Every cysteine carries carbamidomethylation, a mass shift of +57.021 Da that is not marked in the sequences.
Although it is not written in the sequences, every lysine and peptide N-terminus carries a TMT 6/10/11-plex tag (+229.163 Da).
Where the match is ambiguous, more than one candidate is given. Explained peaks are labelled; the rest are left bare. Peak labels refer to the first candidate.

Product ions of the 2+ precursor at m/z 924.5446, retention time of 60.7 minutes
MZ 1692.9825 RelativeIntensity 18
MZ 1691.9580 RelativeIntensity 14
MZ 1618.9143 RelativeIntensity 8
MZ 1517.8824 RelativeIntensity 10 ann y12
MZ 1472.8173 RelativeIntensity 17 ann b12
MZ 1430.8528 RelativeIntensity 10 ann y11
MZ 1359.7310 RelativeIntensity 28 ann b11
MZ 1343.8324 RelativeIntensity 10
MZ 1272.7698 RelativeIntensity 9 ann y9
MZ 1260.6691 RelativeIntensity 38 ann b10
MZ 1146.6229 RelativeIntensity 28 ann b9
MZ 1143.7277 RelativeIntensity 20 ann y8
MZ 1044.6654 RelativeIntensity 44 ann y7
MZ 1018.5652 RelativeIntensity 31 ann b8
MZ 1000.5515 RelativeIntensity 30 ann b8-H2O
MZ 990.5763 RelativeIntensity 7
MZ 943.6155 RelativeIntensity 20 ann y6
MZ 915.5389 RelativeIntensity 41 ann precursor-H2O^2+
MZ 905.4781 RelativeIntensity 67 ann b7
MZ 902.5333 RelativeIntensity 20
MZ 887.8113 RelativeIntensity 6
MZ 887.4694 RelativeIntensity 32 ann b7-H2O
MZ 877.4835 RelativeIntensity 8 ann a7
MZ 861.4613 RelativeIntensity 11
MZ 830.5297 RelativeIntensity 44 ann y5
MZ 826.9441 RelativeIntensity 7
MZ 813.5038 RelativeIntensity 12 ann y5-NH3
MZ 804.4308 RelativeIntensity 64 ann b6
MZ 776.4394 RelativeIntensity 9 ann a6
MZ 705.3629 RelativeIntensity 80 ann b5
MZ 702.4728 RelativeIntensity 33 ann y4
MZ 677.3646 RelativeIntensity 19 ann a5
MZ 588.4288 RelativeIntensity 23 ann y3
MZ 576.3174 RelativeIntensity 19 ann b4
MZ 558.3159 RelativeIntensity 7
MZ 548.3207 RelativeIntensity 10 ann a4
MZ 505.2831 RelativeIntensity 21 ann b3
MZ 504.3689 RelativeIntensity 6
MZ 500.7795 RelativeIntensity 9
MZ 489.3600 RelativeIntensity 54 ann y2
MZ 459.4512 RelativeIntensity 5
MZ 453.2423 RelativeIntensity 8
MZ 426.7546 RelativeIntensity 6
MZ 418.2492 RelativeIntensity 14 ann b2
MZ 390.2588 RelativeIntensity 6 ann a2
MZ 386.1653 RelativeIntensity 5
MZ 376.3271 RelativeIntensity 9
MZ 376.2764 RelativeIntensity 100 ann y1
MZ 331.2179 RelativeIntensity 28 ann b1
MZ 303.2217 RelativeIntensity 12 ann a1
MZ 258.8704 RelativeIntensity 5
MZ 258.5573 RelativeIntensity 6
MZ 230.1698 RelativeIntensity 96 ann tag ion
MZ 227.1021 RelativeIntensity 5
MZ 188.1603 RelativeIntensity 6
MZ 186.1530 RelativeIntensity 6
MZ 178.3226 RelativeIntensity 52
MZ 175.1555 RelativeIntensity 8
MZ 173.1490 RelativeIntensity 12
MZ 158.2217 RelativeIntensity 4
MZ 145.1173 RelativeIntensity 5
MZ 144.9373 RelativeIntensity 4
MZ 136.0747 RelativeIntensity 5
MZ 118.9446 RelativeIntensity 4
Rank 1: TSSAEVTIQNVIK
Confidence in the match: 99%
PTMs: only the fixed ones; Calculated monoisotopic mass: 1847.0770 Da; Share of listed intensity explained: 79%; Bond coverage: 12 of 12; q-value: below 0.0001; Source protein: Adhesion G protein-coupled receptor E5 (ADGRE5, P48960); Position in protein: 291-303; Species: Homo sapiens; Measured neutral mass: 1847.075 Da; Residues whose order the peaks leave open: none

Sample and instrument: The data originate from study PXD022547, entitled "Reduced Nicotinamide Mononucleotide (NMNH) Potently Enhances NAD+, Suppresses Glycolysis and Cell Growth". The sample was taken from Homo sapiens. Conditions of this sample: material: cultured cells. Proteolysis was carried out with trypsin. Spectra were acquired by HCD fragmentation; the instrument was Orbitrap Fusion Lumos.